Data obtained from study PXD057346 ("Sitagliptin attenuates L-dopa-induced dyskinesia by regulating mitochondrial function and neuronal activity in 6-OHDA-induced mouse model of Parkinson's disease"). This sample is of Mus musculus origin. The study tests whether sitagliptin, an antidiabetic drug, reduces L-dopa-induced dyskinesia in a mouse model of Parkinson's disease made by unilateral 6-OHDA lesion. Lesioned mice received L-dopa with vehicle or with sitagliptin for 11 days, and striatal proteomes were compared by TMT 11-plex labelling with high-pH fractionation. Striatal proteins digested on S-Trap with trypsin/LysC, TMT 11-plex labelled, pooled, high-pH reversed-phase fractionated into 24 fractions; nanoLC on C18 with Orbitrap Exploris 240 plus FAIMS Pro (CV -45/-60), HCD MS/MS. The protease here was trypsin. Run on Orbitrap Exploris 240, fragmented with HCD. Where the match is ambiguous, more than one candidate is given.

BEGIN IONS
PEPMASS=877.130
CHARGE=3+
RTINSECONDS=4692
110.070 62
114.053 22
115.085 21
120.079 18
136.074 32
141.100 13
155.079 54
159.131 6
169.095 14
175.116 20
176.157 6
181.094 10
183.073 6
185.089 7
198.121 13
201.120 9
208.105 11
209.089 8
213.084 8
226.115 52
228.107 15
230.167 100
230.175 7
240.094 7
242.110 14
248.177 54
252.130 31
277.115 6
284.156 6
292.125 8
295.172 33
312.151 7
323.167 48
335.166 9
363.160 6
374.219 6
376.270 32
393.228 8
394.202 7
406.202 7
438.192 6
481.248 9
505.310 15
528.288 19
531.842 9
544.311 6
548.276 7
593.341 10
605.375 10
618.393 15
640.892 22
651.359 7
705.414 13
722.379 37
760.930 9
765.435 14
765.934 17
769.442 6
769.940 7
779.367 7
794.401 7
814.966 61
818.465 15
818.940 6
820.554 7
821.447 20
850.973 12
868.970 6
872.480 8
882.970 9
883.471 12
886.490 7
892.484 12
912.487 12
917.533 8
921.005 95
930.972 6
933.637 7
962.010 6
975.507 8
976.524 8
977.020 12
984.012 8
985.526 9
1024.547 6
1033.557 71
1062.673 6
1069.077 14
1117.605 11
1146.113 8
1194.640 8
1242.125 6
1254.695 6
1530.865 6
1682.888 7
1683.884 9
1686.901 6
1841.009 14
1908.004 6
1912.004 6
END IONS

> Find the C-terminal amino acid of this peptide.
Lysine, K.

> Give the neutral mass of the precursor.
The m/z less the proton mass (1.00728), all multiplied by 3, is 2628.368 Da.

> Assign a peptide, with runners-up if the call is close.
{"[+42.0106]-AQPGPAPQPDVSLQQRVAELEK[+229.1629]": "confident, 99%"}

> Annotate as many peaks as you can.
114.053  b1
226.115  internal GPA
230.167  tag ion
242.110  b2
252.130  internal PGP
312.151  internal PDV
323.167  internal PQP
374.219  y4²⁺
376.270  y1
394.202  internal PAPQ
438.192  internal PQPD
505.310  y2
548.276  internal PGPAPQ
618.393  y3
765.435  y11²⁺
765.934  y11²⁺ iso1
814.966  y12²⁺
818.465  y5
872.480  y13²⁺
912.487  y14-NH3²⁺
917.533  y6
921.005  y14²⁺
976.524  y15-NH3²⁺
977.020  y15-NH3²⁺ iso1
1024.547  y16-H2O²⁺
1033.557  y16²⁺
1069.077  y17²⁺
1117.605  y18²⁺
1146.113  y19²⁺
1194.640  y20²⁺
1841.009  y14

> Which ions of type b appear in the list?
b1 and b2.